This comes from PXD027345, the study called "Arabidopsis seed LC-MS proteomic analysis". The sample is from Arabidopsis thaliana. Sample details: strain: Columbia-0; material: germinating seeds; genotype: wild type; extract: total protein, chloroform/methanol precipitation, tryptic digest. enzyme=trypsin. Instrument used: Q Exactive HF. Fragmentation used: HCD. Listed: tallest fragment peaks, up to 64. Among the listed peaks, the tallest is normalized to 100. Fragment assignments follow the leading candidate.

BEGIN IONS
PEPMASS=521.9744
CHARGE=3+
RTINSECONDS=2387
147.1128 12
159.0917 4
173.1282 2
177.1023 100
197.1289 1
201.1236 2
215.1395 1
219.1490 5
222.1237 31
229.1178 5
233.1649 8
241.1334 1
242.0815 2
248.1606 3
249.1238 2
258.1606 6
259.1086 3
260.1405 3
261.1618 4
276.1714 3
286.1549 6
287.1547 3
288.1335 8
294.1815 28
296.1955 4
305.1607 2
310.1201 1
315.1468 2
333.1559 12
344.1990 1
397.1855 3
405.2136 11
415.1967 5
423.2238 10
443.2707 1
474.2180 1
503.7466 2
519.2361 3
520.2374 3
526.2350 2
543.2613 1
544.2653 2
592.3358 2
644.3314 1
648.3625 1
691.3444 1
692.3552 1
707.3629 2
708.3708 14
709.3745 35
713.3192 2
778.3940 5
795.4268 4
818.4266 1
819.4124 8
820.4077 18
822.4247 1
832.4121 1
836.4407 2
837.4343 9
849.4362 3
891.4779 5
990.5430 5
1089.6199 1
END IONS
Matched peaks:
147.1128 → y1
233.1649 → a2
248.1606 → y2
261.1618 → b2
592.3358 → y5
707.3629 → y6
778.3940 → y7
891.4779 → y8
990.5430 → y9
1089.6199 → y10
Putative peptide: IFLTVVLADTKDTK
Assignment confidence: very likely
Chemical formula: C72H122N16O22
Theoretical neutral mass: 1562.8920 Da
Error: +6.0 ppm
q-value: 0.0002